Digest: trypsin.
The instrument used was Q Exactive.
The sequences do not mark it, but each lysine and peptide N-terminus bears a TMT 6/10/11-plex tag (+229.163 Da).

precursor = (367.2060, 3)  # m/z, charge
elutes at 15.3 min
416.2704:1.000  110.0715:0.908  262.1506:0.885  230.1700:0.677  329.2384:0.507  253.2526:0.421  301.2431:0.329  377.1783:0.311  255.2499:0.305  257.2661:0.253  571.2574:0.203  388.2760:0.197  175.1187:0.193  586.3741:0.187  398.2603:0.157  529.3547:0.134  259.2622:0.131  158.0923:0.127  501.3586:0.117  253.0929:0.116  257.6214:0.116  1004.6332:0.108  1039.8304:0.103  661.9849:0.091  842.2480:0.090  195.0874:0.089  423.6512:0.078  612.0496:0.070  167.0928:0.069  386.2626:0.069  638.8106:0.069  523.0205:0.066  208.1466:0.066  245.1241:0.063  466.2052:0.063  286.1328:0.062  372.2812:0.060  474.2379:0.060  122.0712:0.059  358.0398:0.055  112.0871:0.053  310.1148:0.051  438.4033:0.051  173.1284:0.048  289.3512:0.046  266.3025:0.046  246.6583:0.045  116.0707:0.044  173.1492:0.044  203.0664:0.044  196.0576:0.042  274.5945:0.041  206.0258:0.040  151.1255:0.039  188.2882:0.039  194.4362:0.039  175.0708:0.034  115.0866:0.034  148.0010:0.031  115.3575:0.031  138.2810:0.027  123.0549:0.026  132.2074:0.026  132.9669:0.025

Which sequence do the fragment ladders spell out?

Precursor m/z = 367.2060, charge = 3+, neutral mass = 1098.596 Da.

Here is the y series, read from the C-terminus and starting from water plus a proton (19.018):
y1 175.1187: +156.1009 = R
y2 262.1506: +87.0319 = S
y3 377.1783: +115.0277 = D
y5 571.2574: +194.0791 = a gap, perhaps G + H
Gap from the last y ion to MH+: 528.35 = a gap, perhaps L/I + W, after taking off the terminal +229.16

b ladder from the N-terminus, baseline proton = 1.007:
b1 329.2384: +328.2311 = V with the terminal +229.16
b2 416.2704: +87.0320 = S
b3 529.3547: +113.0843 = L/I
b4 586.3741: +57.0194 = G

The complement of y 377.1783 lies 137.06 from b 586.3741: H

So the match is VSIGHDSR, and its mass works out to 1098.598 Da. These steps cannot tell L from I.

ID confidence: 99%
Annotation: 110.0715 imm H; 112.0871 imm R-NH3; 158.0923 y1-NH3; 167.0928 internal GH-CO; 175.0708 internal DS-CO; 175.1187 y1; 195.0874 internal GH; 203.0664 internal DS; 230.1700 whole tag; 245.1241 y2-NH3; 253.0929 internal HD; 257.6214 y4++; 262.1506 y2; 286.1328 y5++; 301.2431 a1; 310.1148 internal GHD; 329.2384 b1; 377.1783 y3; 388.2760 a2; 398.2603 b2-H2O; 416.2704 b2; 501.3586 a3; 529.3547 b3; 571.2574 y5; 586.3741 b4